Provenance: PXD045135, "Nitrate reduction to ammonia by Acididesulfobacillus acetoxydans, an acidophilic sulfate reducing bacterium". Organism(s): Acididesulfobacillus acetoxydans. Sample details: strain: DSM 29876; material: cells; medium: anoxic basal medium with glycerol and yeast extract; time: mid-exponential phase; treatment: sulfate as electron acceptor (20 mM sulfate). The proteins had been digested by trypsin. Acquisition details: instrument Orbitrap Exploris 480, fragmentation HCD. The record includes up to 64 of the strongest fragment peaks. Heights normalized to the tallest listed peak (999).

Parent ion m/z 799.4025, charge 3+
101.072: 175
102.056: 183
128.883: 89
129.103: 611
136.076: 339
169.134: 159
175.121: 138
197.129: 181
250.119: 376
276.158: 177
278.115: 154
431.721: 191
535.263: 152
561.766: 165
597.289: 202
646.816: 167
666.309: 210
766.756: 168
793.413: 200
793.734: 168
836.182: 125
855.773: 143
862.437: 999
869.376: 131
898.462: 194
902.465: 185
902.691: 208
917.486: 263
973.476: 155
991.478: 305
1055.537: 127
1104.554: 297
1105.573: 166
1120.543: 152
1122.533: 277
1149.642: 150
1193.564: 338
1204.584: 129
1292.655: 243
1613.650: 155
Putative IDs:
  GYRPLYAGDEAVLEPVMAAMSR - fairly high
Mods: none
Molecular formula: C105H166N28O32S2
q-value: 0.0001
Organism: Acididesulfobacillus acetoxydans
Neutral mass: 2395.186 Da
Order taken from the database: G1-E10, P15-V16, A18-S21
Fragment annotation:
Imm-E	102.056
Imm-Y	136.076
int(PV-CO)	169.134
y1	175.121
int(PV)	197.129
y8++	431.721
y5	535.263
b10++	561.766
b11++	597.289
b12++	646.816
y6	666.309
p-NH3+++	793.734
y8	862.437
y9-H2O	973.476
y9	991.478
y10	1104.554
b10	1122.533
b11	1193.564
b12	1292.655